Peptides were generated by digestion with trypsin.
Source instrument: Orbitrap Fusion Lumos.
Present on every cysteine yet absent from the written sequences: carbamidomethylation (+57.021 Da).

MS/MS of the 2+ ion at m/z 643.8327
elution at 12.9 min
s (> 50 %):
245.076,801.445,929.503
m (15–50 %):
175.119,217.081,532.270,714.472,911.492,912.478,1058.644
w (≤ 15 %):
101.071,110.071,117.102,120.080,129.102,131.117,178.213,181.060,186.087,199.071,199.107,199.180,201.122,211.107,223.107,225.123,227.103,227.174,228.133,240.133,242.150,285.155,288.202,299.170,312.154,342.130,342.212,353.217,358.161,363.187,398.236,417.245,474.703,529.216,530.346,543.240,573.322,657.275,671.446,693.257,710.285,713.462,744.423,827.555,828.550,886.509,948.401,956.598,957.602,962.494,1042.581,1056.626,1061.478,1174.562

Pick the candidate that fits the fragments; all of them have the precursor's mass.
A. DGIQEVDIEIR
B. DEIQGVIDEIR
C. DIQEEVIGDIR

Option B.

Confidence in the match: 0.99
Fragment ions:
175.12  y1
288.20  y2
417.25  y3
532.27  y4
744.42  y6
801.45  y7
929.50  y8
1042.58  y9
245.08  b2
358.16  b3
543.24  b5
911.49  y8-H2O
912.48  y8-NH3
217.08  a2
186.09  int. QG
242.15  int. IQ
285.16  int. QGV
299.17  int. IQG
398.24  int. IQGV
101.07  Q immonium